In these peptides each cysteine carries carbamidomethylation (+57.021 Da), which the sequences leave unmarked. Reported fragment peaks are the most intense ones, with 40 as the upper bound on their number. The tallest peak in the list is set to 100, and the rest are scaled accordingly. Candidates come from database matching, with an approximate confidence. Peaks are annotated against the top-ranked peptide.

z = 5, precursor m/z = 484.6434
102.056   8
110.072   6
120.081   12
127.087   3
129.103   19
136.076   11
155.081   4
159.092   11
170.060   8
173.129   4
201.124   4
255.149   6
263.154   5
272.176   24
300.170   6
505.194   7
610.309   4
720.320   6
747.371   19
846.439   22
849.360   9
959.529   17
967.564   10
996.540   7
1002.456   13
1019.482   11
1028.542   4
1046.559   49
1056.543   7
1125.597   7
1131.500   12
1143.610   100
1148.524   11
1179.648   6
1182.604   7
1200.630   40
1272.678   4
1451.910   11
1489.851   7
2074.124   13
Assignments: y4 (610.31), y5 (747.37), y6 (846.44), y7 (959.53), y8 (1046.56), y9 (1143.61), y10 (1200.63), b2 (300.17), b8 (1019.48), b9 (1148.52), y8-H2O (1028.54), y9-H2O (1125.60), b8-NH3 (1002.46), b9-NH3 (1131.50), a2 (272.18), GP-CO internal (127.09), GP internal (155.08), IS-CO internal (173.13), IS internal (201.12), PEYD internal (505.19), imm(E) (102.06), imm(H) (110.07), imm(F) (120.08), imm(Y) (136.08), imm(W) (159.09)
Ranking:
1) WISKPEYDEAGPSIVHRKCF (confidence 99%)
PTMs: only the fixed ones | Matched intensity: 76% | Bonds covered: 10 of 19 | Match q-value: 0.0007 | Observed mass: 2418.181 Da | Order not fixed by the main ion series: W1-I2, S3-D8, R17-F20

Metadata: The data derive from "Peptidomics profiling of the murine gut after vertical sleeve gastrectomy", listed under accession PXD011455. The specimen is from Mus musculus. The sample: extract: 80% acetonitrile supernatant, HLB solid phase extraction, reduced and alkylated peptides. Protease: none. Acquisition instrument: Q Exactive.